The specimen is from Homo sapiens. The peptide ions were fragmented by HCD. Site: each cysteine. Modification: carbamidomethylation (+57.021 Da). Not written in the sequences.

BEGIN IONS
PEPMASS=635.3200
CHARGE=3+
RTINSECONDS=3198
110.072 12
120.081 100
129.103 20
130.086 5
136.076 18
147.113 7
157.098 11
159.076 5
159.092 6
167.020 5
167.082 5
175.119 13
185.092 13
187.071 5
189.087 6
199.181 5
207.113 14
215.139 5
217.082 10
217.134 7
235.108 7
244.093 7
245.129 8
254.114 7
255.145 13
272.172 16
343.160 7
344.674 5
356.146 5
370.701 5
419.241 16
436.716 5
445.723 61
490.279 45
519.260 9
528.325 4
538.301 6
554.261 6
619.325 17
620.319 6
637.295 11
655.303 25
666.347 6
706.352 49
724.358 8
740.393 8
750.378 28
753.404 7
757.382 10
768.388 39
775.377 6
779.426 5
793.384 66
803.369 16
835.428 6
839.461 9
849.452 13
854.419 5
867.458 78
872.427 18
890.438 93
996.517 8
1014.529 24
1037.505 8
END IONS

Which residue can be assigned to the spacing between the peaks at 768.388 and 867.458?
The difference is 99.070, which corresponds to valine (V), residue mass 99.068.

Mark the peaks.
y1 at 175.119; y2 at 272.172; y3 at 419.241; y4 at 490.279; y5 at 619.325; y6 at 706.352; y7 at 793.384; y8 at 890.438; y8 2+ at 445.723; y9 at 1037.505; y9 2+ at 519.260; b2 at 217.082; b5 at 554.261; b6 at 655.303; b7 at 768.388; b8 at 867.458; b9 at 1014.529; y2-NH3 at 255.145; y6-H2O 2+ at 344.674; y7-H2O at 775.377; y8-H2O at 872.427; y8-H2O 2+ at 436.716; b6-H2O at 637.295; b7-H2O at 750.378; b8-H2O at 849.452; b9-H2O at 996.517; a2 at 189.087; a7 at 740.393; a8 at 839.461; int. PS-CO at 157.098; int. PS-H2O at 167.082; int. PS at 185.092; int. TL at 215.139; int. FP-CO at 217.134; int. FP at 245.129; H immonium at 110.072; F immonium at 120.081

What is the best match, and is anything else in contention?
DTLSHTLVFPSSEAFPR - 90%

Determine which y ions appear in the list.
y1, y2, y3, y4, y5, y6, y7, y8 and y9.

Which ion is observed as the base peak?
m/z 120.081 is labelled F immonium, which refers to the immonium ion of phenylalanine.